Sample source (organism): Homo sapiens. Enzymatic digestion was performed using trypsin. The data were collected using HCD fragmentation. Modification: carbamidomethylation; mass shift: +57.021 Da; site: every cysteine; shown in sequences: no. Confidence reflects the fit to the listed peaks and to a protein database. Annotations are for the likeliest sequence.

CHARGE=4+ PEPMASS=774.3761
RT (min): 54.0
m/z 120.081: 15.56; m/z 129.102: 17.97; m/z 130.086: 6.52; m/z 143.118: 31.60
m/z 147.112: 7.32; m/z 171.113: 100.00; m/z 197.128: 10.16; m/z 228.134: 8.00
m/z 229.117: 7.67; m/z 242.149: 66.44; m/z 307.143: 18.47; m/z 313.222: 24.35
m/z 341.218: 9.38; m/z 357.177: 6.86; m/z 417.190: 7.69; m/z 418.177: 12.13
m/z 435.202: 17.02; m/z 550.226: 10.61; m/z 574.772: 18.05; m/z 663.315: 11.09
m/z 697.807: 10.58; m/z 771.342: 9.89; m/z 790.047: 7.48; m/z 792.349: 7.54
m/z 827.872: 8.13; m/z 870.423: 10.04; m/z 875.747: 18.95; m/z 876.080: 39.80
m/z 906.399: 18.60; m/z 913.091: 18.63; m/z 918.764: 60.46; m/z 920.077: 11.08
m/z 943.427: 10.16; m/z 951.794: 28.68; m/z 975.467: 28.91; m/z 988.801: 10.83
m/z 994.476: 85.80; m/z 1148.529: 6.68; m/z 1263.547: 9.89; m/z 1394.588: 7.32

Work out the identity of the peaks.
171.113 (b2), 994.476 (y25+++), 242.149 (b3), 918.764 (y22+++), 876.080 (y21+++ M+1), 143.118 (a2), 975.467 (y24+++), 951.794 (y23+++), 313.222 (a4), 875.747 (y21+++), 906.399 (y7), 307.143 (y2), 574.772 (y9++), 129.102 (y1-H2O), 435.202 (y3), 120.081 (imm F), 418.177 (y3-NH3), 663.315 (y5), 550.226 (y4), 697.807 (y11++), 771.342 (y12++), 1263.547 (y10), 341.218 (b4), 827.872 (y13++), 228.134 (LN internal), 417.190 (y3-H2O), 229.117 (VE internal), 792.349 (y6), 1394.588 (y11), 147.112 (y1), 357.177 (ELN internal), 1148.529 (y9), 130.086 (y1-NH3)

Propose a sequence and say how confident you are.
IGAVEEELNRVTELFMDNKNELDQCK - confident